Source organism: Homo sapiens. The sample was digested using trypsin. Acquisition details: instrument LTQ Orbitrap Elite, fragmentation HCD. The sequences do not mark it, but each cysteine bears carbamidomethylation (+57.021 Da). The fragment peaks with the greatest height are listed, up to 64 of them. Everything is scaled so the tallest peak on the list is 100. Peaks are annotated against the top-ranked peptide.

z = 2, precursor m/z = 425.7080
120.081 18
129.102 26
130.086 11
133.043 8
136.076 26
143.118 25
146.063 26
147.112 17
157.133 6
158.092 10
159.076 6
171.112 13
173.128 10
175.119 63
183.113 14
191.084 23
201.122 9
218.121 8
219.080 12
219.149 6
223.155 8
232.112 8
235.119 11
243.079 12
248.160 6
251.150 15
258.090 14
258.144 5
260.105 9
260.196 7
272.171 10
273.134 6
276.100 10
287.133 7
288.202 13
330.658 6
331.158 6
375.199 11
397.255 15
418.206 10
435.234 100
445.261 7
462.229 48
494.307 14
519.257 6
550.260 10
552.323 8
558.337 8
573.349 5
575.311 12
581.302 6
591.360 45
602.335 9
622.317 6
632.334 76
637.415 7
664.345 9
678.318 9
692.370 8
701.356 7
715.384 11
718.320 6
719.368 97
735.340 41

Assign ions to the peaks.
y1 +R at 175.119 | y3 +AE at 375.199 | y4 +S at 462.229 | y5 +L at 575.311 | y6 +G at 632.334 | y7 +S at 719.368 | b2 +MS at 219.080 | b3 +G at 276.100 | y1-NH3 at 158.092 | y2-NH3 at 287.133 | y7-H2O at 701.356 | b3-H2O at 258.090 | a2 at 191.084 | int(SGL) at 258.144

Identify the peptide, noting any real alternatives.
  MSGLSAER: very strong, 99%

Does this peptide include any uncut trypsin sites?
None were missed.